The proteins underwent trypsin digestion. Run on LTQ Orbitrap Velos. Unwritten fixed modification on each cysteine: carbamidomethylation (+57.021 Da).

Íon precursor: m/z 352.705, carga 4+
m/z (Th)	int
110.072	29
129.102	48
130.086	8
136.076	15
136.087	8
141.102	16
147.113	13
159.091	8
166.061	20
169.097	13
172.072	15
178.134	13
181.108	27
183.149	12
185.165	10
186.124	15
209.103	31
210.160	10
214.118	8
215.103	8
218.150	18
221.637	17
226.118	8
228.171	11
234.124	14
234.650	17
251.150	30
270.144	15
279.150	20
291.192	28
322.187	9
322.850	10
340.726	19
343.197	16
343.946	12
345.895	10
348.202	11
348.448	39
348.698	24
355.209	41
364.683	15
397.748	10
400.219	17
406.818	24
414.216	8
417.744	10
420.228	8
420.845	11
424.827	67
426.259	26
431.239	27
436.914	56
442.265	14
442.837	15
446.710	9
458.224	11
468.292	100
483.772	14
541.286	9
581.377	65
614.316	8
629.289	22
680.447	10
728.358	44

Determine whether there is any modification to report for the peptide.
Reportable modification: yes; deamidation on N5.

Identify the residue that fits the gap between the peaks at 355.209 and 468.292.
With a residue mass of 113.084, leucine or isoleucine (L/I) matches the gap of 113.083.

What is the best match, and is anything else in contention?
VKVDN(deam)GNVIIHAK
Confidence: firm

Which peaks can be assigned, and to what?
110.072 is Imm-H; 129.102 is y1-18; 130.086 is y1-17; 147.113 is y1; 172.072 is internal-GN; 181.108 is internal-HA-28; 186.124 is internal-NV-28; 209.103 is internal-HA; 210.160 is b2-18; 214.118 is internal-NV; 215.103 is internal-VD; 218.150 is y2; 221.637 is b4(2+); 228.171 is b2; 234.650 is y4(2+); 251.150 is internal-IH; 270.144 is b5-18(2+); 279.150 is b5(2+); 291.192 is y5(2+); 322.187 is internal-IHA; 322.850 is y9(3+); 340.726 is y6(2+); 343.197 is internal-KVD; 348.202 is parent-18(4+); 348.448 is parent-17(4+); 348.698 is parent-17(4+)+i; 355.209 is y3; 364.683 is b7(2+); 397.748 is y7(2+); 414.216 is b8(2+); 417.744 is y8-17(2+); 426.259 is y8(2+); 436.914 is y12(3+); 442.265 is b4; 458.224 is internal-KVDN(deam); 468.292 is y4; 483.772 is y9(2+); 541.286 is y10(2+); 581.377 is y5; 614.316 is b6; 680.447 is y6; 728.358 is b7

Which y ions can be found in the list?
y1, y2, y3, y4, y5, y6, y7, y8, y9, y10 and y12.

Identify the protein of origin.
Small heat shock protein 24.1 (G3GAE5), residues 80 to 92; the same sequence is also encoded elsewhere (other genes: 1).